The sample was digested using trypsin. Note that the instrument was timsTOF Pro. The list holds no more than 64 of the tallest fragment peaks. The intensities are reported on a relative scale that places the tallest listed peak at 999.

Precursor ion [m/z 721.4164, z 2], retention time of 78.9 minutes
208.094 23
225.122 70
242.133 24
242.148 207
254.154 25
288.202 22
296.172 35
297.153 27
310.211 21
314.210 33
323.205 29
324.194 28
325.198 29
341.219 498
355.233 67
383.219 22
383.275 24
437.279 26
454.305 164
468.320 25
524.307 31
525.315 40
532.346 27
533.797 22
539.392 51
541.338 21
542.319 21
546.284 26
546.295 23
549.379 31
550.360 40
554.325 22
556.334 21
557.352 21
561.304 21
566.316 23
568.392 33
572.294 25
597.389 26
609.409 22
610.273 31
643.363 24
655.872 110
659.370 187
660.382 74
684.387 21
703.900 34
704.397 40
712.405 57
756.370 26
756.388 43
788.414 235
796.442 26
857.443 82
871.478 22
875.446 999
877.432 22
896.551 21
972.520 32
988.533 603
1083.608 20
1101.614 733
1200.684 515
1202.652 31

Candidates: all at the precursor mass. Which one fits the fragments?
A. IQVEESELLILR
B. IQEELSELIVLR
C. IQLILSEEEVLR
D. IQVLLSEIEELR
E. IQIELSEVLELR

Answer D: IQVLLSEIEELR. The counts of b and y ions that match are 5 for A, 3 for B, 5 for C, 12 for D and 5 for E.

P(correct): 0.99
Fragment ions: 225.122 = b2-NH3, 242.148 = b2, 288.202 = y2, 314.210 = int LLS, 323.205 = b3-H2O, 324.194 = b3-NH3, 341.219 = b3, 437.279 = b4-NH3, 454.305 = b4, 546.284 = y4, 549.379 = b5-H2O, 550.360 = b5-NH3, 655.872 = y11-H2O^2, 659.370 = y5, 712.405 = parent-H2O^2, 788.414 = y6, 857.443 = y7-H2O, 875.446 = y7, 896.551 = b8, 988.533 = y8, 1083.608 = y9-H2O, 1101.614 = y9, 1200.684 = y10